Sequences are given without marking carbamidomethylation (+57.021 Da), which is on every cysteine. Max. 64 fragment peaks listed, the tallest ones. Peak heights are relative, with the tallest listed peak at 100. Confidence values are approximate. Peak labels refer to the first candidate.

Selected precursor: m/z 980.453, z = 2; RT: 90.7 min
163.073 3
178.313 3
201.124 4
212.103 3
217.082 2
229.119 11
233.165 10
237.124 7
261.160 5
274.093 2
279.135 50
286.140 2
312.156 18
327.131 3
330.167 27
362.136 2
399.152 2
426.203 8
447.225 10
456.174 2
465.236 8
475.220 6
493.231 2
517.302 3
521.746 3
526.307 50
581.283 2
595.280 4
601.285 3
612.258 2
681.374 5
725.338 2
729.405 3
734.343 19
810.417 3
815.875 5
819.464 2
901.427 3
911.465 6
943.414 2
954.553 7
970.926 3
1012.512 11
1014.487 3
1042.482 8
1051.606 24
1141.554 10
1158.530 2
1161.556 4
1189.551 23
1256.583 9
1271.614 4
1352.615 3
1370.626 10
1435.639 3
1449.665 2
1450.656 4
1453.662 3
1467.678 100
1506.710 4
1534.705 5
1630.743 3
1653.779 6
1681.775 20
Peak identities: 279.135 (y2 +PY), 426.203 (y3 +F), 681.374 (y5 +RV), 810.417 (y6 +E), 911.465 (y7 +T), 1012.512 (y8 +T), 1141.554 (y9 +E), 1256.583 (y10 +D), 1370.626 (y11 +N), 1467.678 (y12 +P), 734.343 (y12++), 1630.743 (y13 +Y), 815.875 (y13++), 229.119 (b2 +LD), 330.167 (b3 +T), 493.231 (b4 +Y), 1435.639 (b12), 1534.705 (b13 +V), 1681.775 (b14 +F), 1352.615 (y11-H2O), 1449.665 (y12-H2O), 1450.656 (y12-NH3), 725.338 (y12-H2O++), 312.156 (b3-H2O), 475.220 (b4-H2O), 201.124 (a2), 465.236 (a4), 1506.710 (a13), 1653.779 (a14), 212.103 (internal PN), 217.082 (internal DT), 327.131 (internal PND), 456.174 (internal PNDE)
Match: LDTYPNDETTERVFPY
Est. probability: 99%
Calculated mass: 1958.8898 Da
Matched intensity: 64%
Precursor neutral mass: 1958.891 Da

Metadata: The sample originates from Homo sapiens. The sample: method: Orbitrap Fusion Lumos, chymotrypsin digest, EThcD. Digestion was done with chymotrypsin. Note that fragmentation was by HCD.